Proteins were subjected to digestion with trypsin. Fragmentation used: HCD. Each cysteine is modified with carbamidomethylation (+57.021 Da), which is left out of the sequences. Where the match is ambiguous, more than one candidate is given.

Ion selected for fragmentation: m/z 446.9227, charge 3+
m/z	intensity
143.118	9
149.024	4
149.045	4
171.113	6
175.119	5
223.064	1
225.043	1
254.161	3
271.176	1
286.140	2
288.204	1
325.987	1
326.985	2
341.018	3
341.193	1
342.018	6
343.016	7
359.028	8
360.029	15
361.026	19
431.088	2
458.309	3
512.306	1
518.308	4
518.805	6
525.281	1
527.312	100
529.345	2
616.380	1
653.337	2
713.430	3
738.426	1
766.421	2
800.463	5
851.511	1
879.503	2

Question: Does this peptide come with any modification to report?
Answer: No reportable modification.

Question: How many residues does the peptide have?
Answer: Peptide length = 13 residues.

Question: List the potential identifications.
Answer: {"VADPRSPSAGILR": 0.99}

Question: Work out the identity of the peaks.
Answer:
y10²⁺	527.312
a2	143.118
b2	171.113
y8	800.463
y1	175.119
y10-H2O²⁺	518.308
internal-PR	254.161
y7	713.430
y4	458.309
y5	529.345
b3	286.140
internal-PRS	341.193
internal-PRSPS	525.281
y2-NH3	271.176
y6	616.380
y2	288.204

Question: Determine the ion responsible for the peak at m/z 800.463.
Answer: Assignment for m/z 800.463: y8, i.e. the last 8 residues (SPSAGILR), charge 1+.